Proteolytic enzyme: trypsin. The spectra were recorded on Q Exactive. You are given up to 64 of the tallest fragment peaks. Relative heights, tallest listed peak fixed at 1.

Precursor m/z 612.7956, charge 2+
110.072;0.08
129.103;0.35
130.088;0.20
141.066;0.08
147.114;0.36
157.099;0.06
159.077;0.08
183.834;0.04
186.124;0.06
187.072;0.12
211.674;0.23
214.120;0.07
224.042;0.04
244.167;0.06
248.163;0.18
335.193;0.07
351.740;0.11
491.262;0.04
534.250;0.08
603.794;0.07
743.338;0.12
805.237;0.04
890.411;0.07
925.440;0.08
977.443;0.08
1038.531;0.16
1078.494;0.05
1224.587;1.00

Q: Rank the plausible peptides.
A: GELGDRDFSTK
Assignment confidence: high, 99%
Other candidates: n/a

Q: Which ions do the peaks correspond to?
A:
| m/z | ion |
|---|---|
| 129.103 | y1-H2O |
| 130.088 | y1-NH3 |
| 147.114 | y1 |
| 159.077 | a2 |
| 187.072 | b2 |
| 248.163 | y2 |
| 335.193 | y3 |
| 603.794 | p-H2O²⁺ |
| 743.338 | b7 |
| 890.411 | b8 |
| 925.440 | y8 |
| 977.443 | b9 |
| 1038.531 | y9 |
| 1078.494 | b10 |

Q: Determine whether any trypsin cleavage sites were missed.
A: The missed-cleavage count is 1, with no cut after R6.

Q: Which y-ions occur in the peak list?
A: y1, y2, y3, y8 and y9.